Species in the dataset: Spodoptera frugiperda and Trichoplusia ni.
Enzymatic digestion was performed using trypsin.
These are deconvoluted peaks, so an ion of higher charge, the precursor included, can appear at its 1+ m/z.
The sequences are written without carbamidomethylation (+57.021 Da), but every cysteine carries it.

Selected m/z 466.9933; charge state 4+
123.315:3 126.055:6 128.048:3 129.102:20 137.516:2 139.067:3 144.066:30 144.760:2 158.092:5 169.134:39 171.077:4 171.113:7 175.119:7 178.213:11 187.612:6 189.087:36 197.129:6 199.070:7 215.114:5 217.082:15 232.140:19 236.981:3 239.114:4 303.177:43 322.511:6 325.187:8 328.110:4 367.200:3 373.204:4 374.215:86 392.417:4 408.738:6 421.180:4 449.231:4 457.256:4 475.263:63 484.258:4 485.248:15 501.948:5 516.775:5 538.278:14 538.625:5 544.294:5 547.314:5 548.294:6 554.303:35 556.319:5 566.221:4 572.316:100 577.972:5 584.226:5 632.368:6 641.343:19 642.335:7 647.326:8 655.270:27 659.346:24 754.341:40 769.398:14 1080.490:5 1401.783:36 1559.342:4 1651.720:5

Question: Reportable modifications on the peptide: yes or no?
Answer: No reportable modification.

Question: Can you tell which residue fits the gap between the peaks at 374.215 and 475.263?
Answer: A gap of 101.048 fits threonine (T), residue mass 101.048.

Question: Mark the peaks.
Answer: 572.316 y6, 374.215 y4, 475.263 y5, 303.177 y3, 754.341 b7, 169.134 int. PV-CO, 189.087 a2, 554.303 y6-H2O, 655.270 b6, 659.346 y7, 641.343 y7-H2O, 232.140 y2, 217.082 b2, 769.398 y8-H2O, 325.187 int. PVQ, 647.326 b12(2+), 171.113 int. AV, 199.070 b2-H2O, 175.119 y1, 197.129 int. PV, 187.612 y4(2+), 632.368 y13-H2O(2+), 547.314 y11-H2O(2+), 584.226 b5, 215.114 y2-NH3, 158.092 y1-NH3, 556.319 y11(2+), 566.221 b5-H2O, 457.256 y5-H2O, 328.110 b3-H2O, 239.114 int. TH

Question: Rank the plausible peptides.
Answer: DTETHAVKPVQSPTAAGR, probability 0.99

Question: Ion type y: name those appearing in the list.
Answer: y1, y2, y3, y4, y5, y6, y7 and y11.

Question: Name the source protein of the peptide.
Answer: SH3 domain-containing kinase-binding protein 1-like isoform X1 (LOC113500745, A0A7E5WB70, Trichoplusia ni), residues 547 to 564.

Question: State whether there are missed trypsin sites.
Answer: None present.